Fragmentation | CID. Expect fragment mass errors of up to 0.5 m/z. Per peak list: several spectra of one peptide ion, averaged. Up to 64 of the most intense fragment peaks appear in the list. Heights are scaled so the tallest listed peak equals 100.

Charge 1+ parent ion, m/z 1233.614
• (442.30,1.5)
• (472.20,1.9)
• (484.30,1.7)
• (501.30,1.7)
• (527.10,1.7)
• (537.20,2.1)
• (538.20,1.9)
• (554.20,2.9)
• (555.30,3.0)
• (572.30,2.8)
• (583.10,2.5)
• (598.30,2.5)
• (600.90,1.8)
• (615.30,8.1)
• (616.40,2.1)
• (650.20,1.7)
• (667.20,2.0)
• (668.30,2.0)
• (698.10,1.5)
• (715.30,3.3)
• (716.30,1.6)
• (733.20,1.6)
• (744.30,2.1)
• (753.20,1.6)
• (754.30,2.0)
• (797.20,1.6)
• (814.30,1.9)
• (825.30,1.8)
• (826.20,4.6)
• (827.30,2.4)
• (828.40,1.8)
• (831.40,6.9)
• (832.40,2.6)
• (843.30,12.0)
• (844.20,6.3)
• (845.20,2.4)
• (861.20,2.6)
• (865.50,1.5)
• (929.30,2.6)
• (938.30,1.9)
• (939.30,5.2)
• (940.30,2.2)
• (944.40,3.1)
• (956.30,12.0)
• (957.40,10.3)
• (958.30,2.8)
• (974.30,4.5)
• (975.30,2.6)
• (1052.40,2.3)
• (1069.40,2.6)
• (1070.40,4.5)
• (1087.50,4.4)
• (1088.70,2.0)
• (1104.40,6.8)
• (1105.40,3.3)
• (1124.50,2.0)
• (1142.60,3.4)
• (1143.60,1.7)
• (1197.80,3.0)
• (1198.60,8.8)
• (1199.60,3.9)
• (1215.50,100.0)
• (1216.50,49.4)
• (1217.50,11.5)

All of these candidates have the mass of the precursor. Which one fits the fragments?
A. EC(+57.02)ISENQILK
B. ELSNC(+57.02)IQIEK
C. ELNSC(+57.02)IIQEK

Pick A, EC(+57.02)ISENQILK. Per candidate, the matched b and y ions number 10 for A, 4 for B and 3 for C.

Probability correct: 0.99
What each peak is: 1215.50 precursor-H2O | 843.30 b7-H2O | 956.30 b8-H2O | 615.30 y5 | 831.40 y7 | 844.20 b7-H2O iso1 | 832.40 y7 iso1 | 1069.40 b9-H2O | 616.40 y5 iso1